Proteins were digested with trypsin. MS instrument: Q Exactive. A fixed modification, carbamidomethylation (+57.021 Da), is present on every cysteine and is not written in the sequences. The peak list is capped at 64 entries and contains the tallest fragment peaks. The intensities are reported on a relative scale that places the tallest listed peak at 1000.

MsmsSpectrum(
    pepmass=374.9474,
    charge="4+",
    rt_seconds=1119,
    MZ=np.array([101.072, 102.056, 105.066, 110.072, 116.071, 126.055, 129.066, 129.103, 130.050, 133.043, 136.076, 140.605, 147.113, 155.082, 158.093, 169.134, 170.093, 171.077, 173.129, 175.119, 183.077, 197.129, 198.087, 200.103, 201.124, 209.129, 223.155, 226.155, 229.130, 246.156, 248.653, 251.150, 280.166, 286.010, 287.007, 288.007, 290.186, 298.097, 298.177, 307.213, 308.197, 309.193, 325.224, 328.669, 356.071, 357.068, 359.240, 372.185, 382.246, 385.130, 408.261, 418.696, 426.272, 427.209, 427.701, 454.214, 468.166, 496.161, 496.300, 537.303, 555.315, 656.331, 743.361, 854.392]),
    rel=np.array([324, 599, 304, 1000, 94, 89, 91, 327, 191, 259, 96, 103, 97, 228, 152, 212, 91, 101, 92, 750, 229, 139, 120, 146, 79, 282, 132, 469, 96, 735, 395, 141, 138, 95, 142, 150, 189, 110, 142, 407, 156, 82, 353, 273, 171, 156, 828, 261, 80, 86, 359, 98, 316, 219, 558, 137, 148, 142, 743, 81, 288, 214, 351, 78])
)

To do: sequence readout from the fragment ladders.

The neutral mass is 1495.760 Da for the 4+ precursor at m/z 374.9474.

y ions read from the C-terminal end; the starting point is water plus a proton (19.018):
y1 175.119: +156.101 = R
y2 246.156: +71.037 = A
y3 359.240: +113.084 = L/I
y4 496.300: +137.060 = H
y5 656.331: +160.031 = C(+57.02)
y6 743.361: +87.030 = S
Going from the last y ion to the whole peptide (MH+): 753.41 = a stretch that the mass alone does not identify

b series (read from the N-terminus; start 1.007, a proton):
b2 226.155: +225.148 = a gap, perhaps K + P
b3 325.224: +99.069 = V
b4 426.272: +101.048 = T
b5 555.315: +129.043 = E

b 555.315 plus y 743.361 differs from the neutral mass plus two protons by 199.10 = a gap, perhaps A + Q

Partial sequence: <225.148>VTE<199.10>SCHLAR. Read L as L or I.

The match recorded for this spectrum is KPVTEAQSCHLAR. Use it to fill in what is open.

- KP: calculated 225.148, observed 225.148
- AQ: calculated 199.096, observed 199.10
Total: 1495.757 Da calculated, 1495.760 Da from the precursor.

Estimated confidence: almost certain
Peak assignments:
ion	m/z
imm H	110.072
y3	359.240
y1	175.119
y4	496.300
y2	246.156
imm E	102.056
y7-17^2	427.701
b2	226.155
b3-18	307.213
y4^2	248.653
b4-18	408.261
b3	325.224
y6	743.361
imm Q	101.072
b4	426.272
b2-17^2	105.066
b5	555.315
b2-17	209.129
y5^2	328.669
y6^2	372.185
imm C(cam)	133.043
y7-18^2	427.209
y5	656.331
int(PV-28)	169.134
b3-17	308.197
y1-17	158.093
int(AQ)	200.103
int(PVT)	298.177
int(HL)	251.150
int(PV)	197.129
int(PVT-18)	280.166
int(HL-28)	223.155
int(CH)	298.097
y2-17	229.130
int(VT-28)	173.129
int(SCH)	385.130
b5-18	537.303
int(VT)	201.124
y7-17	854.392